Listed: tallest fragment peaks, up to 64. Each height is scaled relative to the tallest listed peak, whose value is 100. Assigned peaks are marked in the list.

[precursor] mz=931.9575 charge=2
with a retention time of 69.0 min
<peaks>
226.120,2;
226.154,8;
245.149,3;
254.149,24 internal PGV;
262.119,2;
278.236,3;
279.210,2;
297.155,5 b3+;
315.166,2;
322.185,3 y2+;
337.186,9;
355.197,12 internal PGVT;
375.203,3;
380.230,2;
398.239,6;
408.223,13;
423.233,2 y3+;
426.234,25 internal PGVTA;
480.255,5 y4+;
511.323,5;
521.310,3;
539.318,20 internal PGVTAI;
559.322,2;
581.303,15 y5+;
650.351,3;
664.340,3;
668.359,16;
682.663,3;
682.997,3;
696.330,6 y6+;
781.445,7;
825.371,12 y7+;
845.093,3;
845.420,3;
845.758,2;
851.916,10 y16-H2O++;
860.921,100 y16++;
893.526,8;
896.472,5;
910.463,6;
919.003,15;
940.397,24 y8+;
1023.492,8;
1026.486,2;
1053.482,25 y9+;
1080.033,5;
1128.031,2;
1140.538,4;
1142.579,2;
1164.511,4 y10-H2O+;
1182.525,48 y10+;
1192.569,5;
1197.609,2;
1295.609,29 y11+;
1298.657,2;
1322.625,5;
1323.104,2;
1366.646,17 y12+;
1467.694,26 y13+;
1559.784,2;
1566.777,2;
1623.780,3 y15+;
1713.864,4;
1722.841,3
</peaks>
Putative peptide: [+43.0058]-VPGVTAIELDEDTGTFR, 99%
Modified residues: carbamylation on the N-terminus
Elemental formula: C80H127N21O30
Precursor error: -2.9 ppm
Species: Homo sapiens
Stretches of unproven order: F16-R17

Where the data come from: The sample was sourced from Homo sapiens. Digestion: trypsin. Fragmentation technique: HCD.